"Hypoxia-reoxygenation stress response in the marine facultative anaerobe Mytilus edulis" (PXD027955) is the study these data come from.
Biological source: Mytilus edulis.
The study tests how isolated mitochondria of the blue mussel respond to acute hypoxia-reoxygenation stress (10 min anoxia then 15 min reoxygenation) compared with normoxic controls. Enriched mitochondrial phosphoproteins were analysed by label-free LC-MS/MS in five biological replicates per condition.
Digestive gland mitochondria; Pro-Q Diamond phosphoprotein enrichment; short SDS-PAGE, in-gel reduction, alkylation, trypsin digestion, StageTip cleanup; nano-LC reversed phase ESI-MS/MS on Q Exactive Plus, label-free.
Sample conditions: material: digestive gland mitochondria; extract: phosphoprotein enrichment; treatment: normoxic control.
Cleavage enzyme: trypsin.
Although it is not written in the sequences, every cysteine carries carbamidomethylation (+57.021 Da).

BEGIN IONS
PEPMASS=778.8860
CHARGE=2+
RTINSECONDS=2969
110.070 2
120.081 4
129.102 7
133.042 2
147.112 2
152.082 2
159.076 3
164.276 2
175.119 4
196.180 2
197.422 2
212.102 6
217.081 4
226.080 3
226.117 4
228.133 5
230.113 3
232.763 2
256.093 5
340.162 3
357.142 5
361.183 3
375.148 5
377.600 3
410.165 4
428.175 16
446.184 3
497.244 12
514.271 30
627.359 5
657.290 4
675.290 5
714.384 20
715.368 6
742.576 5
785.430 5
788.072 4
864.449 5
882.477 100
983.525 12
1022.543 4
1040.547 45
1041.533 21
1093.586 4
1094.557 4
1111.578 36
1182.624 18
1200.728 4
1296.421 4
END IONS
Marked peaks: 159.076 [int(TG)], 175.119 [y1], 212.102 [int(GTA-H2O)], 217.081 [b2], 226.117 [int(PQ)], 230.113 [int(GTA)], 256.093 [b3-H2O], 340.162 [int(PQN)], 357.142 [b4-H2O], 375.148 [b4], 428.175 [b5-H2O], 446.184 [b5], 497.244 [y4-NH3], 514.271 [y4], 627.359 [y5], 657.290 [b8-H2O], 675.290 [b8], 714.384 [y6], 785.430 [y7], 882.477 [y8], 983.525 [y9], 1022.543 [y10-H2O], 1040.547 [y10], 1093.586 [y11-H2O], 1094.557 [y11-NH3], 1111.578 [y11], 1182.624 [y12]
Sequence: DTGTAAGTPASLPQNR 99%
PTMs: none
Explained intensity: 79%
Cleavages seen: 11 of 15
Protein match: chitin synthase (MEDL_55860, A0A8S3UN33)
Measured neutral mass: 1555.757 Da
Residues the ladder does not order: D1-T2, G3-T4, P13-N15